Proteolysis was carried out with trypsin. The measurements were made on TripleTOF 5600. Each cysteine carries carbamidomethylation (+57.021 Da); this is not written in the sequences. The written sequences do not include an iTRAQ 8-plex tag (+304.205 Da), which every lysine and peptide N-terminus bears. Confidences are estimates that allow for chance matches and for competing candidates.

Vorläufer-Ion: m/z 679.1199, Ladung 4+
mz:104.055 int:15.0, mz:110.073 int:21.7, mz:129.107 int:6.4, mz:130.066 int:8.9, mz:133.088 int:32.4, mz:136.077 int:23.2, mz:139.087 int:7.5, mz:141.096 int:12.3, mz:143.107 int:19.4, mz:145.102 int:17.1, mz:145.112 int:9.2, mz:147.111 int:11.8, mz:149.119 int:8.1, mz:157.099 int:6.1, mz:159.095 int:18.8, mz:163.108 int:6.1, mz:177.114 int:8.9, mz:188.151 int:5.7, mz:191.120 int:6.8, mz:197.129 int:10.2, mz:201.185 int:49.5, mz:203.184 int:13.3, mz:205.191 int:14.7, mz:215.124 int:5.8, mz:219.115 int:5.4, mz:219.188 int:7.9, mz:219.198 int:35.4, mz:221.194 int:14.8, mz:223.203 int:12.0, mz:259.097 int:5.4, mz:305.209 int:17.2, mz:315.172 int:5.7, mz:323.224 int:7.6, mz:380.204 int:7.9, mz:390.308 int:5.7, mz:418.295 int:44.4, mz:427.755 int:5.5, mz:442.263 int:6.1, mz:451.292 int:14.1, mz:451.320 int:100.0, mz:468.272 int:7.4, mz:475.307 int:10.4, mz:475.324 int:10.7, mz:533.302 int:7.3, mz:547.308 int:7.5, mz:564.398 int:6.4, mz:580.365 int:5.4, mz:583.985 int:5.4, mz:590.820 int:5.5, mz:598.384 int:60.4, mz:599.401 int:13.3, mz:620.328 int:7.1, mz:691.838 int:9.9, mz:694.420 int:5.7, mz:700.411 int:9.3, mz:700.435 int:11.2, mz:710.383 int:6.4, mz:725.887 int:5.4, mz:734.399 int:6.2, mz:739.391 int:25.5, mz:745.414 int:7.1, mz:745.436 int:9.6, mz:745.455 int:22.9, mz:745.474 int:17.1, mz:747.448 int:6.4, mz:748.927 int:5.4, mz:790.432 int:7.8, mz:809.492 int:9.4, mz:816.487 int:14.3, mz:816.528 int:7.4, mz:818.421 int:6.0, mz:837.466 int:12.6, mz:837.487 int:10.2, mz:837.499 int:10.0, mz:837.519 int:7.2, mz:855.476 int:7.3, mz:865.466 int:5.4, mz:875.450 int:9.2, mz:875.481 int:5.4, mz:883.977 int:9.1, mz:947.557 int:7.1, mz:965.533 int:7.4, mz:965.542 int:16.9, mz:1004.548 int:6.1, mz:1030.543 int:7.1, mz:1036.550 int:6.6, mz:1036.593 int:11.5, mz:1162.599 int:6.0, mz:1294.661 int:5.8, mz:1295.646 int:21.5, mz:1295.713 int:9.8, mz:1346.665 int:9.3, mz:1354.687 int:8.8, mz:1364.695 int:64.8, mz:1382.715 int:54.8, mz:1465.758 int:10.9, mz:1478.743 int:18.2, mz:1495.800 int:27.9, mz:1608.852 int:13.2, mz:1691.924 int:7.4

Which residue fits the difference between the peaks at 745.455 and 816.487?
A difference of 71.032 is observed; it matches alanine (A), residue mass 71.037.

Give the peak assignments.
451.320 y1 +K, 598.384 y2 +F, 745.455 y3 +F, 816.487 y4 +A, 1004.548 y6 +GM, 418.295 b1 +I, 475.324 b2 +G, 700.435 b4 +PQ, 837.487 b5 +H, 965.542 b6 +Q, 1036.593 b7 +A, 547.308 b8++ +G, 590.820 b9++ +S, 1295.646 b10 +D, 1382.715 b11 +S, 1495.800 b12 +L, 1608.852 b13 +L, 855.476 b14++ +T, 883.977 b15++ +G, 1364.695 b11-H2O, 1478.743 b12-NH3, 739.391 b12-H2O++, 1691.924 b14-H2O, 875.450 b15-NH3++, 390.308 a1, 809.492 a5, 219.115 int AF, 104.055 M immonium, 110.073 H immonium

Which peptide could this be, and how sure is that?
IGPQHQAGSDSLLTGMAFFK (confident)

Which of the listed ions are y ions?
y1, y2, y3, y4 and y6.

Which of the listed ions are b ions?
b1, b2, b4, b5, b6, b7, b8, b9, b10, b11, b12, b13, b14 and b15.